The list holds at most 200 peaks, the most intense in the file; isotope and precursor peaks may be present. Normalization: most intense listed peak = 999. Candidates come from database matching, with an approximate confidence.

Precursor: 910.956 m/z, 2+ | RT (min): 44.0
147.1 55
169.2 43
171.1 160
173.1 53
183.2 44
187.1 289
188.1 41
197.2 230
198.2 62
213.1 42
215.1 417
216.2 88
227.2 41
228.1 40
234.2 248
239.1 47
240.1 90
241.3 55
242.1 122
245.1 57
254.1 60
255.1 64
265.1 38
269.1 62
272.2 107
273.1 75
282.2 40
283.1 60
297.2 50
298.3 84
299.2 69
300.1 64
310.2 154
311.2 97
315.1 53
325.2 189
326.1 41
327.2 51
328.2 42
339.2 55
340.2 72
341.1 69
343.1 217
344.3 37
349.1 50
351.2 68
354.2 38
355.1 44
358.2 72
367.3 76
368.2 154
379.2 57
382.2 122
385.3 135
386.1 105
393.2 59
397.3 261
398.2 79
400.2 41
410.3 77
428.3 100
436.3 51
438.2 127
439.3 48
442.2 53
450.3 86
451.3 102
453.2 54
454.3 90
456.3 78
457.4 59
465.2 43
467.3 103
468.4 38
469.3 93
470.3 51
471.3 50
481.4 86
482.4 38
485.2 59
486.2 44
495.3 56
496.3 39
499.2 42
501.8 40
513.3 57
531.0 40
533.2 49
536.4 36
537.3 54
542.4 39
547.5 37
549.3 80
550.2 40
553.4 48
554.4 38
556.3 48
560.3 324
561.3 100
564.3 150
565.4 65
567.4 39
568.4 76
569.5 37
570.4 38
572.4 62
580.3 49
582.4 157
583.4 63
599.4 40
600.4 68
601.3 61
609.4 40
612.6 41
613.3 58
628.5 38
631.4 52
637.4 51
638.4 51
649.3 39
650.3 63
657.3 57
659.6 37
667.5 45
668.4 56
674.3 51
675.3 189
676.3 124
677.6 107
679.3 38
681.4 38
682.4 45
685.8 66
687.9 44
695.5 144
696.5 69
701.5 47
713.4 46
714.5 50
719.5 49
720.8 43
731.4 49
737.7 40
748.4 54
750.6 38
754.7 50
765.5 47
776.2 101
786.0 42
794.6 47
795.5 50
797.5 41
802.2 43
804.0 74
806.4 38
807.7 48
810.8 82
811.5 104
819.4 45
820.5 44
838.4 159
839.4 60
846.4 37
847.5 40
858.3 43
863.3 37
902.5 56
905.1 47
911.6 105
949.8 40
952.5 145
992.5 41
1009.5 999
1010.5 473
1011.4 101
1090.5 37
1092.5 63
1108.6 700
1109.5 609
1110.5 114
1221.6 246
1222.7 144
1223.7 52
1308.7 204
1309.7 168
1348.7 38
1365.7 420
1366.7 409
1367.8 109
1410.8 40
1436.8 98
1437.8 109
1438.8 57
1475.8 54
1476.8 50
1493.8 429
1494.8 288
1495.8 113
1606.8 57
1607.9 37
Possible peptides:
#1 LTIGAGSIVGNYDYYSK - 99%
Modified residues: none; Formula: C83H125N19O27; Explained intensity: 49%; Backbone bonds with an ion: 15 of 16; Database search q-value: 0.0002; Source protein: Ig domain protein group 2 domain protein (Ccel_2358, B8I5F6); Residues: 45-61; Taxon: Ruminiclostridium cellulolyticum
What each peak is:
147.1	y1
187.1	a2
197.2	b2-H2O
215.1	b2
234.2	y2
310.2	b3-H2O
367.3	b4-H2O
385.3	b4
397.3	y3
398.2	y3 iso1
428.3	a5
456.3	b5
495.3	b6-H2O
513.3	b6
542.4	y4-H2O
560.3	y4
561.3	y4 iso1
572.4	a7
582.4	b7-H2O
583.4	b7-H2O iso1
600.4	b7
675.3	y5
695.5	b8-H2O
696.5	b8-H2O iso1
713.4	b8
838.4	y6
839.4	y6 iso1
952.5	y7
992.5	y8-NH3
1009.5	y8
1010.5	y8 iso1
1090.5	y9-H2O
1108.6	y9
1109.5	y9 iso1
1221.6	y10
1222.7	y10 iso1
1308.7	y11
1309.7	y11 iso1
1365.7	y12
1366.7	y12 iso1
1436.8	y13
1437.8	y13 iso1
1493.8	y14
1494.8	y14 iso1
1606.8	y15
1607.9	y15 iso1

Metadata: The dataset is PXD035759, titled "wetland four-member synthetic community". Sample conditions: organism: Ruminiclostridium cellulolyticum + Desulfovibrio vulgaris + Methanospirillum hungatei + Methanosaeta concilii; strain: H10 + Hildenborough + JF-1 + GP6; material: cells (quad-culture cell pellet); medium: modified VM medium with 10 g/L cellulose. For digestion, trypsin was used. Tandem mass spectra were obtained on LTQ Orbitrap Elite by means of HCD fragmentation. Fragment m/z values are accurate only to about 0.5.